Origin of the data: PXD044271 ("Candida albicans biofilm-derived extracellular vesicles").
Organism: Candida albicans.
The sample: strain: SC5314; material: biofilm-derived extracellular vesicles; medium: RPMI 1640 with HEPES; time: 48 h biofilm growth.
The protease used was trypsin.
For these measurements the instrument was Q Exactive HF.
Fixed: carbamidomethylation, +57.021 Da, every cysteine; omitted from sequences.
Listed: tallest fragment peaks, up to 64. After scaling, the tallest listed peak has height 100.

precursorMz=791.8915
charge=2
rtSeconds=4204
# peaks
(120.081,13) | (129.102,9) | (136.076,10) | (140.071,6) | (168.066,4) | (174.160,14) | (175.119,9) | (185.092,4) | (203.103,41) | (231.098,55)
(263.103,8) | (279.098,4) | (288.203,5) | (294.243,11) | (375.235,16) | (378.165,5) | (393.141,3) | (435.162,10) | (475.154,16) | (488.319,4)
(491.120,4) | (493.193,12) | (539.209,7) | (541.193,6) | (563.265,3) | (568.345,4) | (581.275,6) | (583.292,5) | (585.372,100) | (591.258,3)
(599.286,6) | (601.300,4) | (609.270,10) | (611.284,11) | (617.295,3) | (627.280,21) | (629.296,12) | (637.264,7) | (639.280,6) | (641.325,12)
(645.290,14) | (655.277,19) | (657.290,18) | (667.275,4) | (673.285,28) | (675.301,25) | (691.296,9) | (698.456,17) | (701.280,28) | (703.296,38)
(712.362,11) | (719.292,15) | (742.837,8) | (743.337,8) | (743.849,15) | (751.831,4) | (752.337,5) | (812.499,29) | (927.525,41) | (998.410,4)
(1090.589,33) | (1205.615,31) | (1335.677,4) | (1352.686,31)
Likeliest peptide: TEFDYDNLPISLR
Reliability: 0.99
Alternative assignments: none close
Chemical formula: C71H107N17O24
Theoretical neutral mass: 1581.7675 Da
Error: +0.6 ppm
Matched intensity: 52%
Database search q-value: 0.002
Species: Candida albicans
Stretches of unproven order: T1-E2
Peak annotations:
y5 585.37
b2 231.10
a2 203.10
y8 927.53
y9 1090.59
y10 1205.62
y11 1352.69
y7 812.50
y6 698.46
y3 375.24
F immonium 120.08
b4 493.19
Y immonium 136.08
y1 175.12
internal FD 263.10
internal FDYD 541.19
y2 288.20
b3 378.17
b8 998.41
internal DY 279.10
y5-NH3 568.35
y4 488.32
internal YDN 393.14